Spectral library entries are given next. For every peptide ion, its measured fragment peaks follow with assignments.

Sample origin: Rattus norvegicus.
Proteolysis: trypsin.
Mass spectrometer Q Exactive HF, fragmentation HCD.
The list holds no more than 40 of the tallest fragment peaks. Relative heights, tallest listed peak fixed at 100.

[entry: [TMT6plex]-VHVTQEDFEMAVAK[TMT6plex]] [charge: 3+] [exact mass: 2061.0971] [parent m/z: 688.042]
m/z | intensité | attribution
110.072 | 7 | imm(H)
120.081 | 7 | imm(F)
175.119 | 5 | 
230.171 | 17 | intact tag
329.239 | 4 | b(1)
343.255 | 8 | 
376.275 | 21 | y(1)
388.734 | 4 | b(5)-H2O^2
397.738 | 5 | b(5)^2
447.314 | 46 | y(2)
462.260 | 7 | b(6)^2
466.300 | 8 | b(2)
511.263 | 4 | b(7)-NH3^2
519.775 | 41 | b(7)^2
546.383 | 35 | y(3)
565.367 | 12 | b(3)
579.308 | 8 | 
593.312 | 11 | b(8)^2
617.419 | 25 | y(4)
619.361 | 4 | 
643.837 | 3 | 
648.832 | 4 | b(9)-H2O^2
654.882 | 3 | 
655.890 | 26 | 
656.391 | 100 | 
657.831 | 33 | b(9)^2
660.378 | 3 | 
666.416 | 8 | b(4)
723.350 | 3 | b(10)^2
748.463 | 13 | y(5)
794.468 | 4 | b(5)
854.445 | 5 | 
877.505 | 5 | y(6)
925.485 | 6 | 
1038.531 | 7 | b(7)
1153.645 | 4 | 
1154.646 | 5 | 
1217.667 | 4 | 
1218.661 | 5 | 
1314.640 | 4 | b(9)
END
Probability correct: 0.99